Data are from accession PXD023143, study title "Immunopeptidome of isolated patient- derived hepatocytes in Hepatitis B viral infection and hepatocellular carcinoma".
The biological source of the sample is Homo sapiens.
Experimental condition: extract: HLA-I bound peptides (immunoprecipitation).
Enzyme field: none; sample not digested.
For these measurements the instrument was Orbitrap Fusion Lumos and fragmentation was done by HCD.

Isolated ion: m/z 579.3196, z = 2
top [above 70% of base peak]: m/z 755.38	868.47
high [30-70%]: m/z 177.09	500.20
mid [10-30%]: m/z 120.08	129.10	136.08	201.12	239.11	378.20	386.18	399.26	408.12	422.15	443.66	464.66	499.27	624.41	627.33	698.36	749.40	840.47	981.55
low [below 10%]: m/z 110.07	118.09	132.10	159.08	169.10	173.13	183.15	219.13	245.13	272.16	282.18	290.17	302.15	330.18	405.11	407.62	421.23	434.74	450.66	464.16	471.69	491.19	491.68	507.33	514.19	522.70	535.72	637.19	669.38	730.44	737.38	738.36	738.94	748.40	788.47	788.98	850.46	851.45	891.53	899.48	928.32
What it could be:
1. THFIQAGLLSA - very strong, 99%
PTMs: none; Chemical formula: C53H84N14O15; Precursor error: +0.5 ppm; Explained intensity: 60%; Bonds covered: 8 of 10; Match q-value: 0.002; Protein match: Bax inhibitor 1 (TMBIM6, P55061); Position in protein: 51-61
Matched peaks: y2 at 177.09; y3 at 290.17; b2 at 239.11; b3 at 386.18; b4 at 499.27; b5 at 627.33; b6 at 698.36; b7 at 755.38; b7^2 at 378.20; b8 at 868.47; b8^2 at 434.74; b9 at 981.55; y2-H2O at 159.08; y3-H2O at 272.16; b7-H2O at 737.38; b7-NH3 at 738.36; b8-H2O at 850.46; b8-NH3 at 851.45; a8 at 840.47; int LS-CO at 173.13; int LS at 201.12; imm H at 110.07; imm F at 120.08